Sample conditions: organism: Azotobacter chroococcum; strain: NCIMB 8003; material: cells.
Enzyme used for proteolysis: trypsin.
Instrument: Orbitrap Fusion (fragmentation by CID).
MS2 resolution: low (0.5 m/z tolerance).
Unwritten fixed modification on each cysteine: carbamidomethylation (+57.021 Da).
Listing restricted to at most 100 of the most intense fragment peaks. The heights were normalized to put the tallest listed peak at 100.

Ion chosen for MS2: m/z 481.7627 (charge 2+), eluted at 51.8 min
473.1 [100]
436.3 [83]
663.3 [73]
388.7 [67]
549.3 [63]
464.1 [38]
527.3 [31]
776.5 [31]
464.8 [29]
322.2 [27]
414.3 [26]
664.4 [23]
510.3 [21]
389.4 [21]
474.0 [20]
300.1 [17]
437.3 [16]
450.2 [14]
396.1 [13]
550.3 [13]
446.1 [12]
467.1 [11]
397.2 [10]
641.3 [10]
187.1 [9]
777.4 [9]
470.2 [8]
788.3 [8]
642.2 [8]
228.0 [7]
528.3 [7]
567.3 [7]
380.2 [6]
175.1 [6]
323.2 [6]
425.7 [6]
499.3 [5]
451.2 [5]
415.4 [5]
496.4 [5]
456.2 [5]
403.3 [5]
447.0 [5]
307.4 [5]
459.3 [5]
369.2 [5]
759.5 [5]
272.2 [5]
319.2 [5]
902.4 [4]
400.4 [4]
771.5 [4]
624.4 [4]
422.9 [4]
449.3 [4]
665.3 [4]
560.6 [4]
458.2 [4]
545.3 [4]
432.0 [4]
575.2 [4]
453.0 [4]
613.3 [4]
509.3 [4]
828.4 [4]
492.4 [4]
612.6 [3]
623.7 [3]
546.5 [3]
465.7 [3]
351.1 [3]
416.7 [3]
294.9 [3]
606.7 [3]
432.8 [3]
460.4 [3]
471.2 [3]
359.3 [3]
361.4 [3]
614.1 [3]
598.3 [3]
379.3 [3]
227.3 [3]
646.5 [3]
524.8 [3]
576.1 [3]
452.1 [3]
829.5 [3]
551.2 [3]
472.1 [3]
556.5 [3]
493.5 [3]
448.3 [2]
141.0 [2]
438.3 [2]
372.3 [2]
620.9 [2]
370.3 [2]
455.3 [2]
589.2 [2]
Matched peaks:
ion	m/z
y1	175.1
y2	322.2
y3	436.3
y4	549.3
y5	663.3
y6	776.5
y6++	388.7
y7++	446.1
b2	187.1
b3	300.1
b4	414.3
b5	527.3
b6	641.3
b7	788.3
b4-H2O	396.1
b5-H2O	509.3
b5-NH3	510.3
b6-NH3	624.4
b7-NH3	771.5
a3	272.2
precursor-H2O++	473.1
b4 M+1	415.4
y3 M+1	437.3
b5 M+1	528.3
y4 M+1	550.3
y5 M+1	664.4
y6 M+1	777.4
ID: ADLNLNFR (0.99)
Modified residues: none; Error: +13.2 ppm; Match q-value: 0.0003; Order taken from the database: none